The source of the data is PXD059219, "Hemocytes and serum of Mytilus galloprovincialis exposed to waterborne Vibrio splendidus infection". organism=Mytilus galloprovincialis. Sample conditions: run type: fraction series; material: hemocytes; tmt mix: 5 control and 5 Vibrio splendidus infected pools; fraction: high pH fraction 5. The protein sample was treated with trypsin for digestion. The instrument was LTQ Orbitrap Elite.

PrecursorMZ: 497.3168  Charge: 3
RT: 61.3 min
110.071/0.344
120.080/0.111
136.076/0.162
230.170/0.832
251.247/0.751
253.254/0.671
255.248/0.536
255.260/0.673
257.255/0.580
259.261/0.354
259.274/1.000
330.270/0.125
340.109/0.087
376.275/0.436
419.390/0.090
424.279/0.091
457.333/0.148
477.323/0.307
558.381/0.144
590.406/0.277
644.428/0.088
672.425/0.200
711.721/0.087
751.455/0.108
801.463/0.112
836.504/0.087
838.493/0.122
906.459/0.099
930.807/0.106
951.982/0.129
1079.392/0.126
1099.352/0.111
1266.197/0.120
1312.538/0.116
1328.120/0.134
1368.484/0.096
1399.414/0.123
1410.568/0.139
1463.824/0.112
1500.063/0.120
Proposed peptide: K[TMT6plex]VTNEVITK[TMT6plex]
Reliability: very likely
Modifications: a TMT 6/10/11-plex tag on K1 and a TMT 6/10/11-plex tag on K9; Formula: C61[13C]8H122N14[15N]2O19; Calculated mass: 1488.9281 Da; Measured neutral mass: 1488.929 Da; Stretches of unproven order: K1-V2
Peaks accounted for:
110.071/0.344 unknown
120.080/0.111 unknown
136.076/0.162 unknown
230.170/0.832 intact tag
251.247/0.751 unknown
253.254/0.671 unknown
255.248/0.536 unknown
255.260/0.673 unknown
257.255/0.580 unknown
259.261/0.354 unknown
259.274/1.000 unknown
330.270/0.125 a1
340.109/0.087 unknown
376.275/0.436 y1
419.390/0.090 unknown
424.279/0.091 unknown
457.333/0.148 b2
477.323/0.307 y2
558.381/0.144 b3
590.406/0.277 y3
644.428/0.088 a4
672.425/0.200 b4
711.721/0.087 unknown
751.455/0.108 unknown
801.463/0.112 b5
836.504/0.087 unknown
838.493/0.122 unknown
906.459/0.099 unknown
930.807/0.106 unknown
951.982/0.129 unknown
1079.392/0.126 unknown
1099.352/0.111 unknown
1266.197/0.120 unknown
1312.538/0.116 unknown
1328.120/0.134 unknown
1368.484/0.096 unknown
1399.414/0.123 unknown
1410.568/0.139 unknown
1463.824/0.112 unknown
1500.063/0.120 unknown